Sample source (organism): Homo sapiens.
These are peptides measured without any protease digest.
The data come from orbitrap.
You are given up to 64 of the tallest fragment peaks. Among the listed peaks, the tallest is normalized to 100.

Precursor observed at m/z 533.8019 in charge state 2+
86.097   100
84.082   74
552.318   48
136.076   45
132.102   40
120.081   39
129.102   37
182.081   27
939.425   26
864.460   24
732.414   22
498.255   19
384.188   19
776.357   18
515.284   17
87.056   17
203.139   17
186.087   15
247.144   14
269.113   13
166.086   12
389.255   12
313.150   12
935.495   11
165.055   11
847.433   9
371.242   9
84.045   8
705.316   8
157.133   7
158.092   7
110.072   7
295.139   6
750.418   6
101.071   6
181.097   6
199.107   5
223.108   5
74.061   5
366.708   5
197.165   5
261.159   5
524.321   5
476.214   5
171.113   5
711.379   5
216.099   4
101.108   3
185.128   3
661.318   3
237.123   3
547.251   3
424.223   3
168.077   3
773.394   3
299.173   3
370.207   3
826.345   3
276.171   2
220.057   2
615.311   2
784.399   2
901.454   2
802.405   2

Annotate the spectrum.
132.10 (y(1)), 203.14 (y(2)), 515.28 (y(5)), 276.17 (b(2)), 389.26 (b(3)), 552.32 (b(4)), 750.42 (b(6)), 864.46 (b(7)), 935.50 (b(8)), 185.13 (y(2)-18), 299.17 (y(3)-18), 498.26 (y(5)-17), 661.32 (y(6)-17), 371.24 (b(3)-18), 732.41 (b(6)-18), 366.71 (b(6)-18^2+), 847.43 (b(7)-17), 424.22 (b(7)-17^2+), 101.11 (a(1)), 524.32 (a(4)), 158.09 (internal-NA-28), 171.11 (internal-PT-28), 181.10 (internal-PT-18), 186.09 (internal-NA), 199.11 (internal-PT), 216.10 (internal-TN), 261.16 (internal-FL), 295.14 (internal-PTN-18), 313.15 (internal-PTN), 384.19 (internal-PTNA), 476.21 (internal-YPTN), 74.06 (immonium T), 84.08 (immonium K-17), 86.10 (immonium L/I), 87.06 (immonium N), 120.08 (immonium F), 136.08 (immonium Y)

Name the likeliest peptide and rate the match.
KFLYPTNAL (0.99)

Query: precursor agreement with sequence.
The deviation from the calculated m/z of 533.8002 is +3.2 ppm.

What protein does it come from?
CDK5 and ABL1 enzyme substrate 2 (CABLES2, Q9BTV7), residues 244 to 252.

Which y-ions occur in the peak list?
y1, y2 and y5.

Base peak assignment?
It is immonium L/I at m/z 86.097: the immonium ion of leucine or isoleucine.